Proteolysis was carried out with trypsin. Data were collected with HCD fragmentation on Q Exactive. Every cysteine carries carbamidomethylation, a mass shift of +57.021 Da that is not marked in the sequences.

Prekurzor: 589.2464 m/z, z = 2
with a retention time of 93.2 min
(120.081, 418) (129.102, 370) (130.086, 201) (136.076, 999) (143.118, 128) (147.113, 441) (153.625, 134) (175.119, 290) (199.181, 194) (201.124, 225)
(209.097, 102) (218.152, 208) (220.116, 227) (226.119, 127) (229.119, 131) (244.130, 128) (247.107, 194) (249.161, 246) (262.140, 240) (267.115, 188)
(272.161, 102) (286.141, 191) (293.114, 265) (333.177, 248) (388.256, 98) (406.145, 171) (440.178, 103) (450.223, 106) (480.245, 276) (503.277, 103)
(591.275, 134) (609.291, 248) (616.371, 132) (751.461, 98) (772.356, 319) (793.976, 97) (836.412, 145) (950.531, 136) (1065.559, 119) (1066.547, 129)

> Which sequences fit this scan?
{"(-17.03)-QYMYEFADK": "99%"}

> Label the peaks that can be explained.
y1 147.11
y2 262.14
y3 333.18
y4 480.25
y5 609.29
y6 772.36
b3 406.15
y1-18 129.10
y1-17 130.09
y2-18 244.13
y5-18 591.28
a2 247.11
internal YE 293.11
immonium F 120.08
immonium Y 136.08

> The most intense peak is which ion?
The peak at m/z 136.076 comes from immonium Y, that is, the immonium ion of tyrosine.

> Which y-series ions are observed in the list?
y1, y2, y3, y4, y5 and y6.

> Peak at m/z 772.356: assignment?
m/z 772.356 is identified as y6, representing the last 6 residues (YEFADK), charge 1+.